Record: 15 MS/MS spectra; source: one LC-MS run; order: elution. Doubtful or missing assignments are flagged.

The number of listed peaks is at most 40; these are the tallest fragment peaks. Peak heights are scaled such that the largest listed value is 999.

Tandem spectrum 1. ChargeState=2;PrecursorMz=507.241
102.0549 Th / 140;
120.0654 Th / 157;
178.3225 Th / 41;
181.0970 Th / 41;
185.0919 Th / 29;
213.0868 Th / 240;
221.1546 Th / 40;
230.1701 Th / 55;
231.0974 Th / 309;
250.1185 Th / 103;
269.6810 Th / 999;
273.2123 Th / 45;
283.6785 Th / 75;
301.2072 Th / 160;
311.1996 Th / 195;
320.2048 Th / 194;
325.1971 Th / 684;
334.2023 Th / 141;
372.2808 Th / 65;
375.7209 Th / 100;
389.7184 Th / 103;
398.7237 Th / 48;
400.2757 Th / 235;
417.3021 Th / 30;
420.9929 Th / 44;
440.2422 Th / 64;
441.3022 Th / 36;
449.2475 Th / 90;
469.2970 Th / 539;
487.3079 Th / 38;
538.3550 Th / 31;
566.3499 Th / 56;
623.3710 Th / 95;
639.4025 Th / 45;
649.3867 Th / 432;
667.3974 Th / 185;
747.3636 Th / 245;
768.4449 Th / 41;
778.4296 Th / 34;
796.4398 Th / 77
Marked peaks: 102.0549 -> y1-H2O, 120.0654 -> y1, 230.1701 -> tag ion, 231.0974 -> y2-H2O, 273.2123 -> a1, 301.2072 -> b1, 372.2808 -> a2, 400.2757 -> b2, 469.2970 -> b3-H3PO4, 566.3499 -> b4-H3PO4, 667.3974 -> b5-H3PO4, 747.3636 -> b5-H2O, 796.4398 -> b6-H3PO4
Suggested sequence: [TMT6plex]-AVS[Phospho]PTET
How sure: 0.98
Molecular formula: C37[13C]4H70N8[15N]O18P
Theoretical neutral mass: 1012.4681 Da
Cleavage: one end was not made by the enzyme
Residues whose order the peaks leave open: S3-E6

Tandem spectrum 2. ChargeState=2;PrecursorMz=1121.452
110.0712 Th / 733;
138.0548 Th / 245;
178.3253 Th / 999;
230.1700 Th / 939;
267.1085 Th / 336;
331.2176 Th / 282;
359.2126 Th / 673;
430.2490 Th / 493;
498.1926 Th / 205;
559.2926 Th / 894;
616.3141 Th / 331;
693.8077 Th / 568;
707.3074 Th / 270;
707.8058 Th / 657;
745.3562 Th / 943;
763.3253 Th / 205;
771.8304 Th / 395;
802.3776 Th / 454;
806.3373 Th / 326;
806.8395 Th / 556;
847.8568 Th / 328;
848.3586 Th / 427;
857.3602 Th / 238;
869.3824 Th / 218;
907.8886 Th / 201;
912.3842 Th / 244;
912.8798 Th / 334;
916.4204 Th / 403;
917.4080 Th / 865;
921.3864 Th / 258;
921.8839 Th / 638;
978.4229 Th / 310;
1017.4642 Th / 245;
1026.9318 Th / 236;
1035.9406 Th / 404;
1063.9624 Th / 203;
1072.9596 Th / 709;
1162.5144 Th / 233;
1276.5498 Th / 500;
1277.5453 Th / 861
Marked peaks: 110.0712 -> Imm-H, 230.1700 -> tag ion, 331.2176 -> a1, 359.2126 -> b1, 430.2490 -> b2, 559.2926 -> b3, 616.3141 -> b4, 707.3074 -> b12++, 745.3562 -> b5, 802.3776 -> b6, 916.4204 -> b7, 1017.4642 -> b8, 1276.5498 -> b11
Suggested sequence: [TMT6plex]-EAEGEGNTGSDHQS[Phospho]TELDG
How sure: 0.55
Other possibilities: [TMT6plex]-EAEGEGNTGSDHQST[Phospho]ELDG, probability 0.45
Positional isomers that this scan does not fully resolve.

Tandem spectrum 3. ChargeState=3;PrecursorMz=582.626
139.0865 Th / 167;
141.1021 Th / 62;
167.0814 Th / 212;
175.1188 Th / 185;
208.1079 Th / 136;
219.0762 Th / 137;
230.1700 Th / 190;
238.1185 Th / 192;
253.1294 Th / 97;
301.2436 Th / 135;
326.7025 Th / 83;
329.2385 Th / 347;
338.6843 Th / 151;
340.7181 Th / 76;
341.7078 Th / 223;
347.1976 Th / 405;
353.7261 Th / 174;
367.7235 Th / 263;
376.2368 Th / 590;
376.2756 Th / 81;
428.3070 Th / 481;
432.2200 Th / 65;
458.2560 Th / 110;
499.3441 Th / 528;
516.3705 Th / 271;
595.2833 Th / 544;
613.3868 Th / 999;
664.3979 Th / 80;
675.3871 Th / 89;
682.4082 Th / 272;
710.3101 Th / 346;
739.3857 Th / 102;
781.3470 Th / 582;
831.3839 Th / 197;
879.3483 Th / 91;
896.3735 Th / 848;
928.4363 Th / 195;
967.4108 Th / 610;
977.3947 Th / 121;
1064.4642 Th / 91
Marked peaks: 175.1188 -> y1, 230.1700 -> tag ion, 301.2436 -> a1, 329.2385 -> b1, 428.3070 -> b2, 432.2200 -> y3, 499.3441 -> b3, 595.2833 -> y4, 613.3868 -> b4, 682.4082 -> b5-H2O, 710.3101 -> y5, 781.3470 -> y6
Suggested sequence: [TMT6plex]-VVANSPAN[Ammonia-loss]ADYQER
How sure: 0.70

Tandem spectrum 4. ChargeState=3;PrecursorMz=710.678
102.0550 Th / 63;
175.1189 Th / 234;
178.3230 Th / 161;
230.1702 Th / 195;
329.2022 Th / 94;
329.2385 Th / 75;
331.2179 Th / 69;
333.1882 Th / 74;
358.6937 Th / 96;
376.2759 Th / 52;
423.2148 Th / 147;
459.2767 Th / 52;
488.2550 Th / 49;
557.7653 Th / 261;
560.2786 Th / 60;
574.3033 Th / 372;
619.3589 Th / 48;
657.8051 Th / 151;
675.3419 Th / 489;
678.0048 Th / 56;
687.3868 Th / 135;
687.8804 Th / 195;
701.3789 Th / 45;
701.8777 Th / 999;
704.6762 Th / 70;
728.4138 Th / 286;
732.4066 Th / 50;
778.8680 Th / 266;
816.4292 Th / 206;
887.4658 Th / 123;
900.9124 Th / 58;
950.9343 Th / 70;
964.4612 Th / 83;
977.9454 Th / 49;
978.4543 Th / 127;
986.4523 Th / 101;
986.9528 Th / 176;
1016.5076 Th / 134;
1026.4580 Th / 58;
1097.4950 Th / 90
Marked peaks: 102.0550 -> Imm-E, 175.1189 -> y1, 230.1702 -> tag ion, 331.2179 -> b1, 358.6937 -> y5++, 423.2148 -> y6++, 459.2767 -> b2, 557.7653 -> y9++, 560.2786 -> y4, 574.3033 -> b3, 657.8051 -> y11++, 687.3868 -> b4, 704.6762 -> parent-H2O+++, 778.8680 -> y13++, 816.4292 -> b5, 887.4658 -> b6, 978.4543 -> b15++, 1016.5076 -> b7, 1026.4580 -> y8-NH3, 1097.4950 -> y9-NH3
Suggested sequence: [TMT6plex]-TQDIEAEAS[Dehydrated]EERQQER
How sure: 0.75
Other possibilities: [TMT6plex]-TQDIEAEASE[Dehydrated]ERQQER, probability 0.10
Positional isomers that this scan does not fully resolve.

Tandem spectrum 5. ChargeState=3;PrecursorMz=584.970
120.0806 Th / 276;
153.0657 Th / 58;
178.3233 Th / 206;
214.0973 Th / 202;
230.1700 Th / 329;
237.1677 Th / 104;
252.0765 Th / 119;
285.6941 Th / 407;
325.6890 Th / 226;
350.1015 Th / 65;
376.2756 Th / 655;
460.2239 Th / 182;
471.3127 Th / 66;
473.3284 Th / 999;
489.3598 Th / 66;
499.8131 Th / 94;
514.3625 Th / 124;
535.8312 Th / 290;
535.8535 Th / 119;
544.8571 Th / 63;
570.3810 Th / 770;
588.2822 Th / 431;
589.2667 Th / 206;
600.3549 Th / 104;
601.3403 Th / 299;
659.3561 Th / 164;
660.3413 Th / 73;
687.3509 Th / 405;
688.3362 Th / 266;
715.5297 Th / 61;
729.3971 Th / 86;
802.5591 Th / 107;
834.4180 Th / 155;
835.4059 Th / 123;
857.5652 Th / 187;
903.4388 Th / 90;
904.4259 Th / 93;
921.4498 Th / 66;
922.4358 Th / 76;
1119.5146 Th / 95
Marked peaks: 120.0806 -> Imm-F, 230.1700 -> tag ion, 237.1677 -> y2++, 285.6941 -> y3++, 376.2756 -> y1, 460.2239 -> b2, 473.3284 -> y2, 570.3810 -> y3, 588.2822 -> b3, 659.3561 -> a4, 687.3509 -> b4, 834.4180 -> b5, 903.4388 -> b6-H2O, 904.4259 -> b6-NH3, 921.4498 -> b6
Suggested sequence: [TMT6plex]-DDQVFSM[Oxidation]NPPK[TMT6plex] as its M+1 isotope
How sure: 0.70
Other possibilities: [TMT6plex]-DDQVFSM[Oxidation]N[Deamidated]PPK[TMT6plex], probability 0.20

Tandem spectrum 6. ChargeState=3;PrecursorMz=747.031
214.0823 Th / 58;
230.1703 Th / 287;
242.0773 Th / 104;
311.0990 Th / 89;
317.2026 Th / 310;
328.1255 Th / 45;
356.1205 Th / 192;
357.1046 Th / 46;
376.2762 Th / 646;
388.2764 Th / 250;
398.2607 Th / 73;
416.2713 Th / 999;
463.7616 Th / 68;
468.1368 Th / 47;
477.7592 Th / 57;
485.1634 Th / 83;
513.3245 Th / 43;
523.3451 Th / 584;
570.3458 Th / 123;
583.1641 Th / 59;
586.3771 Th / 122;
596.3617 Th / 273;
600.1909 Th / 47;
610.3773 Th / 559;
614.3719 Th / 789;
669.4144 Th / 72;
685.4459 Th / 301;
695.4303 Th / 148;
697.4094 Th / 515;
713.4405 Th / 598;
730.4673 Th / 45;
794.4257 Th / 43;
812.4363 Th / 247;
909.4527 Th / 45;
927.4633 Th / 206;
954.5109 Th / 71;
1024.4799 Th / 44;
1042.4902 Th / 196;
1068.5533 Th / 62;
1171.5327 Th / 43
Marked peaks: none
Suggested sequence: unassigned

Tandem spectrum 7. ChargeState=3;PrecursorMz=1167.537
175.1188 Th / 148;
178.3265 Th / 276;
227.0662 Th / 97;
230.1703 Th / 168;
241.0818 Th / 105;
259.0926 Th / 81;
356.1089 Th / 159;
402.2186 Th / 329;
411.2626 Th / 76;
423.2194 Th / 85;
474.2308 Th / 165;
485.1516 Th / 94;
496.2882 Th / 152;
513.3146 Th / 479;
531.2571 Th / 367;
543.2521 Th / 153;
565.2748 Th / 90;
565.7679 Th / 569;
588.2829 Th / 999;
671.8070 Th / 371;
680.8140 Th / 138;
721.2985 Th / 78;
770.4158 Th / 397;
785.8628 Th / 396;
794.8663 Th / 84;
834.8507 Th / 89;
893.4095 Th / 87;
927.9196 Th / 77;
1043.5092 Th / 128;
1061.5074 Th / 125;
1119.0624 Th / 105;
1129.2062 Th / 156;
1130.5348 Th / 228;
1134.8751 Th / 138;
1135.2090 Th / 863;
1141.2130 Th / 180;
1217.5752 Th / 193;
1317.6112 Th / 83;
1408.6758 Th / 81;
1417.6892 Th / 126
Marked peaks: 175.1188 -> y1, 230.1703 -> tag ion, 402.2186 -> b2, 423.2194 -> b6++, 496.2882 -> y4-NH3, 513.3146 -> y4, 588.2829 -> b4, 671.8070 -> b11-H3PO4++, 770.4158 -> y6, 785.8628 -> b13-H3PO4++, 834.8507 -> b13++, 893.4095 -> b15-H3PO4++, 1043.5092 -> y9, 1130.5348 -> y10, 1134.8751 -> parent-H3PO4+++, 1217.5752 -> y11, 1417.6892 -> y13
Suggested sequence: [TMT6plex]-GDADTRT[Phospho]N[Deamidated]SPDLDSQSLSLSSGTDQEPLQR
How sure: 0.90
Molecular formula: C135[13C]4H228N40[15N]O62P
Theoretical neutral mass: 3499.5791 Da
Residues whose order the peaks leave open: G1-D2, A3-D4, T5-R6, T7-D13, S14-L17, S18-L19, G22-D24, Q25-E26, P27-Q29

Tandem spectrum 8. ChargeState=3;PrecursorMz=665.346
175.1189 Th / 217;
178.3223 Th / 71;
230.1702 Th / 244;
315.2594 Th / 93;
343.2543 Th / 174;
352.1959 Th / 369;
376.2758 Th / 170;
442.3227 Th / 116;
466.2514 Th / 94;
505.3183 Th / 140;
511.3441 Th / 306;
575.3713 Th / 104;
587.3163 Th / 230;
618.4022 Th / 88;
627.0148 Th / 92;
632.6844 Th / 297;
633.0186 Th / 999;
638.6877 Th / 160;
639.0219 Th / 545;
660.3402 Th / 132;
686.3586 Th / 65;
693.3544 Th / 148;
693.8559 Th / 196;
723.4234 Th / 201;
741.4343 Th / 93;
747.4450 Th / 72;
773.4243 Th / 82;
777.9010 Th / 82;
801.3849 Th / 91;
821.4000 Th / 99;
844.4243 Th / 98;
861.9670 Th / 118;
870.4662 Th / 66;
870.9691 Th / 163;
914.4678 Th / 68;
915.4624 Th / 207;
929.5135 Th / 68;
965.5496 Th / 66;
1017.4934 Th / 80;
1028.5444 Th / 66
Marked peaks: 175.1189 -> y1, 230.1702 -> tag ion, 315.2594 -> a1, 343.2543 -> b1, 352.1959 -> y6++, 442.3227 -> b2, 466.2514 -> y8++, 511.3441 -> b3-H3PO4, 587.3163 -> y10++, 632.6844 -> parent-H3PO4+++, 686.3586 -> y6-NH3, 693.3544 -> y12++, 693.8559 -> y12++ M+1, 723.4234 -> b5-H3PO4, 801.3849 -> y7-NH3, 821.4000 -> b5, 844.4243 -> b13-NH3++, 914.4678 -> y8-NH3, 965.5496 -> b7-H3PO4
Suggested sequence: [TMT6plex]-IVS[Phospho]PDLQ[Deamidated]LDASVRDR
How sure: 0.90
Molecular formula: C79[13C]4H142N22[15N]O31P
Theoretical neutral mass: 1993.0084 Da
Residues whose order the peaks leave open: P4-D5, L6-Q7, L8-D9, A10-D14

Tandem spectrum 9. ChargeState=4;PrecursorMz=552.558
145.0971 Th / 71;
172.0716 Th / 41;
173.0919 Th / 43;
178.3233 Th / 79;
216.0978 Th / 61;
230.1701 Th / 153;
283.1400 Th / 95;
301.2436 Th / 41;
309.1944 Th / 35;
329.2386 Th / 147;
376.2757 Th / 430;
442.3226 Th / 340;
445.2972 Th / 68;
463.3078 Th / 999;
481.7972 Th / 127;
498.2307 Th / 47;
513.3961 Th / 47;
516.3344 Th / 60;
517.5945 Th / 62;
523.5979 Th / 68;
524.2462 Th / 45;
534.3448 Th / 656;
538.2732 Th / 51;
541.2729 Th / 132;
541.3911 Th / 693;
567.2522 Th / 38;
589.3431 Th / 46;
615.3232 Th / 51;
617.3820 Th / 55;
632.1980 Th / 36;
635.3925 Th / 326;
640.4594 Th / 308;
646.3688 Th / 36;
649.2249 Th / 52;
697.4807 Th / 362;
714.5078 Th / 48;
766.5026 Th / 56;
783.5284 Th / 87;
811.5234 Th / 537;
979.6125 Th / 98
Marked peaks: 145.0971 -> internal TA-CO, 172.0716 -> internal GN, 173.0919 -> internal TA, 216.0978 -> internal NT, 230.1701 -> tag ion, 283.1400 -> internal NPA, 301.2436 -> a1, 309.1944 -> y4-H2O++, 329.2386 -> b1, 376.2757 -> y1, 442.3226 -> b2, 445.2972 -> y2-H2O, 463.3078 -> y2, 498.2307 -> internal PANTN, 513.3961 -> a3, 516.3344 -> y3-H2O, 534.3448 -> y3, 541.3911 -> b3, 617.3820 -> y4-H2O, 635.3925 -> y4, 640.4594 -> b4, 697.4807 -> b5, 783.5284 -> a6, 811.5234 -> b6, 979.6125 -> b8
Suggested sequence: [TMT6plex]-VIVVGNPANTNC[Methylthio]LTASK[TMT6plex] as its M+2 isotope
How sure: 0.55
Other possibilities: [TMT6plex]-VIVVGNPANTN[Deamidated]C[Methylthio]LTASK[TMT6plex] as its M+1 isotope, probability 0.25; [TMT6plex]-VIVVGNPAN[Deamidated]TNC[Methylthio]LTASK[TMT6plex] as its M+1 isotope, probability 0.15
The 1 Da shift has two readings: isotope or deamidation.

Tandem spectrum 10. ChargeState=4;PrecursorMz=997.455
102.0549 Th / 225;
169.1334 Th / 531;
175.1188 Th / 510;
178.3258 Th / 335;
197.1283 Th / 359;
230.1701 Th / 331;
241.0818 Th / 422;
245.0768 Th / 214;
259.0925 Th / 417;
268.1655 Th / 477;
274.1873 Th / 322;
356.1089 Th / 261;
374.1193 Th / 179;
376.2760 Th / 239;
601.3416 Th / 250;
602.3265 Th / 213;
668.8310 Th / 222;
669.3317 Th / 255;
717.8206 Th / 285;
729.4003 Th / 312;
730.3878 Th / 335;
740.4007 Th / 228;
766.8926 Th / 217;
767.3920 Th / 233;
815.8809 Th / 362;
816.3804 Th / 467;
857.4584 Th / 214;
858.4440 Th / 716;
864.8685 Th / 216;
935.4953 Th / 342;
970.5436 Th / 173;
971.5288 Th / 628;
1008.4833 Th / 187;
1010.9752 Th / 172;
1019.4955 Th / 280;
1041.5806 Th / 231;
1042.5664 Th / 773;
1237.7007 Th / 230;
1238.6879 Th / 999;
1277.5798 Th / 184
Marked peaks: 102.0549 -> Imm-E, 169.1334 -> internal PV-CO, 175.1188 -> y1, 197.1283 -> internal PV, 230.1701 -> tag ion, 241.0818 -> internal EE-H2O, 245.0768 -> internal ED, 259.0925 -> internal EE, 268.1655 -> internal PVA, 274.1873 -> y2, 356.1089 -> internal EED-H2O, 374.1193 -> internal EED, 601.3416 -> y5, 717.8206 -> b12-H3PO4++, 729.4003 -> y6, 740.4007 -> b5-H3PO4, 858.4440 -> y7, 864.8685 -> b14-H2O++, 971.5288 -> y8, 1008.4833 -> b7, 1042.5664 -> y9, 1238.6879 -> y11
Suggested sequence: [TMT6plex]-RGNNS[Phospho]AVGS[Phospho]NADLTIEEDEEEEPVALQ[Deamidated]QAQQVR
How sure: 0.25
Other possibilities: [TMT6plex]-RGNNS[Phospho]AVGS[Phospho]NADLTIEEDEEEEPVALQQAQQVR as its M+1 isotope, probability 0.20; [TMT6plex]-RGNNS[Phospho]AVGS[Phospho]NADLTIEEDEEEEPVALQQAQQ[Deamidated]VR, probability 0.20; [TMT6plex]-RGNNS[Phospho]AVGS[Phospho]NADLTIEEDEEEEPVALQQ[Deamidated]AQQVR, probability 0.15
The 1 Da shift has two readings: isotope or deamidation.

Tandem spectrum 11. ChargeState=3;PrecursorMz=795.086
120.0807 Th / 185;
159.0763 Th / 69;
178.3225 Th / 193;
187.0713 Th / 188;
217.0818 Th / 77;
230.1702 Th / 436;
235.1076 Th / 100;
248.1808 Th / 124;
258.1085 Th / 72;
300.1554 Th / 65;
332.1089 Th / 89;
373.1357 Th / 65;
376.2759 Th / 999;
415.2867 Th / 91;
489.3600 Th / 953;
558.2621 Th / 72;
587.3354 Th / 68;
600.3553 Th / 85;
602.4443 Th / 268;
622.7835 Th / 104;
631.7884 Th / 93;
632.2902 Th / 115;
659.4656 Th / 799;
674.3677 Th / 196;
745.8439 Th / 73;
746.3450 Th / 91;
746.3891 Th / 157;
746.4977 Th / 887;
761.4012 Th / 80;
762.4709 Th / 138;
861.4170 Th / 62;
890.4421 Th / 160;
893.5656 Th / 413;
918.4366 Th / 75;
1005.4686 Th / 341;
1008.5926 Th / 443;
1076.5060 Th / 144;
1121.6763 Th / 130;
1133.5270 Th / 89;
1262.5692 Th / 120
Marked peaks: 120.0807 -> Imm-F, 159.0763 -> internal DA-CO, 187.0713 -> internal DA, 217.0818 -> internal SE, 230.1702 -> tag ion, 235.1076 -> internal FS, 258.1085 -> internal AGE, 300.1554 -> internal GEL, 332.1089 -> internal SED, 373.1357 -> internal EDAG, 376.2759 -> y1, 415.2867 -> internal GK[TMT6plex], 489.3600 -> y2, 558.2621 -> b10-H2O++, 587.3354 -> internal GDGK[TMT6plex], 602.4443 -> y3, 622.7835 -> b11-H2O++, 631.7884 -> b11++, 632.2902 -> b11++ M+1, 659.4656 -> y4, 674.3677 -> b5, 745.8439 -> b13++, 746.3450 -> b13++ M+1, 746.4977 -> y5, 761.4012 -> b6, 890.4421 -> b7, 893.5656 -> y6, 1005.4686 -> b8, 1008.5926 -> y7, 1076.5060 -> b9, 1121.6763 -> y8, 1133.5270 -> b10, 1262.5692 -> b11
Suggested sequence: SGDGK[TMT6plex]SEDAGELDFSGLLK[TMT6plex]
How sure: 0.99
Molecular formula: C97[13C]8H169N23[15N]2O37
Theoretical neutral mass: 2382.2320 Da
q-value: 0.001
Residues whose order the peaks leave open: S1-K5

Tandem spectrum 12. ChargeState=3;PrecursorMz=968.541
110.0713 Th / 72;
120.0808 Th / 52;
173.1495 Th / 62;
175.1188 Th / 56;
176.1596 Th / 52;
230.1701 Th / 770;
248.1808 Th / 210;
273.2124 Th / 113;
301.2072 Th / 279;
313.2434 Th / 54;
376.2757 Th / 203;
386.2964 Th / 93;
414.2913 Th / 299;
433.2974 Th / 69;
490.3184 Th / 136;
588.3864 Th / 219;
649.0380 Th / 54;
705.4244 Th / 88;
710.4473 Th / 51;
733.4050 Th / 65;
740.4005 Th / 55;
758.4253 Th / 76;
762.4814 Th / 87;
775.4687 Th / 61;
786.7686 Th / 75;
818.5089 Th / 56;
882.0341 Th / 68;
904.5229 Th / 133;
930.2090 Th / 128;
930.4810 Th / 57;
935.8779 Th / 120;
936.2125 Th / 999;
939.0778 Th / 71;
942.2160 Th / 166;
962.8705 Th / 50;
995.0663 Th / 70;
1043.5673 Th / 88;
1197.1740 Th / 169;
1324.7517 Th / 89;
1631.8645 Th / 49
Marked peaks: 110.0713 -> Imm-H, 120.0808 -> Imm-F, 230.1701 -> tag ion, 273.2124 -> a1, 301.2072 -> b1, 376.2757 -> y1, 386.2964 -> a2, 414.2913 -> b2, 433.2974 -> y2, 490.3184 -> y3, 588.3864 -> b7++, 705.4244 -> b5, 710.4473 -> b9++, 733.4050 -> y5, 762.4814 -> internal PGHLK[TMT6plex], 818.5089 -> b6, 882.0341 -> b12++, 930.4810 -> y7-H3PO4, 935.8779 -> parent-H3PO4+++, 962.8705 -> parent-NH3+++
Suggested sequence: [TMT6plex]-ALPGHLK[TMT6plex]PFETLLS[Phospho]QNQ[Deamidated]GGK[TMT6plex]
How sure: 0.50
Other possibilities: [TMT6plex]-ALPGHLK[TMT6plex]PFETLLS[Phospho]QN[Deamidated]QGGK[TMT6plex], probability 0.35

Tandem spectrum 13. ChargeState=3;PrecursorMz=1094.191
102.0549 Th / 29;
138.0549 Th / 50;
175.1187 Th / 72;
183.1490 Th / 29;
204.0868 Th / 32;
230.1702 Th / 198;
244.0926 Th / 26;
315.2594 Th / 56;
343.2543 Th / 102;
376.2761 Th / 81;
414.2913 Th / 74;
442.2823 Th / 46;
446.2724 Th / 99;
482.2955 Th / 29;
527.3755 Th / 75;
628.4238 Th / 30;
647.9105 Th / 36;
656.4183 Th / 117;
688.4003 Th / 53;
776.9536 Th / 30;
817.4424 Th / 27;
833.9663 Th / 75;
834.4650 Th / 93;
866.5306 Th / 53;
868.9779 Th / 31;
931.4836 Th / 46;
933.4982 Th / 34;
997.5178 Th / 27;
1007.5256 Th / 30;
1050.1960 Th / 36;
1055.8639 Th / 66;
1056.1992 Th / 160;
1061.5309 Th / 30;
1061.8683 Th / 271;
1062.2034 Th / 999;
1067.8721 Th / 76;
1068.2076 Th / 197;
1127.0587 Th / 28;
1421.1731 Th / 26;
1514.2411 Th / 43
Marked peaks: 102.0549 -> Imm-E, 175.1187 -> y1, 230.1702 -> tag ion, 315.2594 -> a1, 343.2543 -> b1, 414.2913 -> b2, 442.2823 -> b6++, 446.2724 -> y4, 482.2955 -> b7-NH3++, 527.3755 -> b3, 628.4238 -> a4, 656.4183 -> b4, 688.4003 -> y6, 817.4424 -> y7, 866.5306 -> b6-NH3, 931.4836 -> y8
Suggested sequence: [TMT6plex]-LALEARPLLSQEDS[Phospho]EEEENELEALSR as its M+1 isotope
How sure: 0.40
Other possibilities: [TMT6plex]-LALEARPLLS[Phospho]Q[Deamidated]EDSEEEENELEALSR, probability 0.35; [TMT6plex]-LALEARPLLS[Phospho]QEDSEEEENELEALSR as its M+1 isotope, probability 0.15

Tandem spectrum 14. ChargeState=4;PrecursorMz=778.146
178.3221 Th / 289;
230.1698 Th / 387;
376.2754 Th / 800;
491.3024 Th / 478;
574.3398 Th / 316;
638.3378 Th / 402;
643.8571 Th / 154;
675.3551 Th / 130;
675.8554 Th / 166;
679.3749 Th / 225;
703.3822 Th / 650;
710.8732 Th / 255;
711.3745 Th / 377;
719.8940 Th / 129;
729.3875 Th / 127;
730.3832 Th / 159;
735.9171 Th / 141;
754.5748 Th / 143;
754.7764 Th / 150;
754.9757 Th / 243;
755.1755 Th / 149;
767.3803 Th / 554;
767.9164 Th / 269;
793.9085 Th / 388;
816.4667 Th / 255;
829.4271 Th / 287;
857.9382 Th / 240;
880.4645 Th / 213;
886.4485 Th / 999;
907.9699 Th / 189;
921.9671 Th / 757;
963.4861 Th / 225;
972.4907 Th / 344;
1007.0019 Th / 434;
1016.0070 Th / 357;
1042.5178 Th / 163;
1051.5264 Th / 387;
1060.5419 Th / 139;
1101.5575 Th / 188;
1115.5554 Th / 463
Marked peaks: 230.1698 -> tag ion, 376.2754 -> y1, 491.3024 -> y2, 574.3398 -> y3-CH4SO, 638.3378 -> y3, 703.3822 -> y4-CH4SO, 729.3875 -> b10++, 730.3832 -> b4, 767.3803 -> y4, 793.9085 -> b11++, 816.4667 -> y5-CH4SO, 829.4271 -> b12++, 857.9382 -> b13++, 880.4645 -> y5, 886.4485 -> b14++, 921.9671 -> b15++, 963.4861 -> b16-H2O++, 972.4907 -> b16++, 1007.0019 -> b17-H2O++, 1016.0070 -> b17++, 1042.5178 -> b18-H2O++, 1051.5264 -> b18++, 1115.5554 -> b19++
Suggested sequence: [TMT6plex]-ELEEISERLEEAGGATSAQIEM[Oxidation]N[Deamidated]K[TMT6plex]
How sure: 0.99
Molecular formula: C124[13C]8H219N31[15N]2O50S
Theoretical neutral mass: 3108.5538 Da
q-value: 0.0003
Residues whose order the peaks leave open: E1-E4, I5-E10

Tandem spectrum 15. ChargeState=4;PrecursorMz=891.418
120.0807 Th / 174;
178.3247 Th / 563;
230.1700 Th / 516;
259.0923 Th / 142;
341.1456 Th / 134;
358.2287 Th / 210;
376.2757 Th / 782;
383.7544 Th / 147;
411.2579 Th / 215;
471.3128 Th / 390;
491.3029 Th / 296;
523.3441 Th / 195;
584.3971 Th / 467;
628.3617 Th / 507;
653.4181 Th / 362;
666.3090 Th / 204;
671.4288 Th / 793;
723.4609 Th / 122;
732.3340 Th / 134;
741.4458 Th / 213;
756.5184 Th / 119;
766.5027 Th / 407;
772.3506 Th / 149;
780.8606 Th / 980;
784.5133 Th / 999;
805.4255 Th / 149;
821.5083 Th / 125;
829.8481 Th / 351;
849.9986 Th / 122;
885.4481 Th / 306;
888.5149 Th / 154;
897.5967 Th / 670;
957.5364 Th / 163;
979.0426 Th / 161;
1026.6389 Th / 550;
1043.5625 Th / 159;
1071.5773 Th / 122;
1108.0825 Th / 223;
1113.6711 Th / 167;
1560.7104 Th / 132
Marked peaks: 120.0807 -> Imm-F, 230.1700 -> tag ion, 341.1456 -> internal PDQ, 358.2287 -> b1, 376.2757 -> y1, 471.3128 -> b2, 491.3029 -> y2, 584.3971 -> b3, 628.3617 -> y3, 653.4181 -> b4-H2O, 671.4288 -> b4, 732.3340 -> y10-H2O++, 741.4458 -> y4, 756.5184 -> a5, 766.5027 -> b5-H2O, 780.8606 -> y11-H2O++, 784.5133 -> b5, 888.5149 -> y5, 897.5967 -> b6, 957.5364 -> y6-H2O, 1026.6389 -> b7, 1071.5773 -> y7-H2O, 1113.6711 -> b8, 1560.7104 -> y11-H2O
Suggested sequence: [TMT6plex]-QIISILESM[Oxidation]S[Phospho]NDTNLPDQC[Methylthio]NSFLHN[Deamidated]K[TMT6plex]
How sure: 0.90
Molecular formula: C142[13C]8H243N36[15N]2O53PS3
Theoretical neutral mass: 3561.6597 Da
Residues whose order the peaks leave open: M9-S21

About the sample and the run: Material from Mus musculus was analysed. Experimental condition: strain: C57BL/6J; material: quadriceps muscle; extract: TiO2 phosphopeptide enrichment (acetyl-lysine flow-through); sex: male; mixed groups: young, aged, aged + Corylin, pooled reference. Cleavage enzyme: trypsin. Run on Orbitrap Fusion Lumos.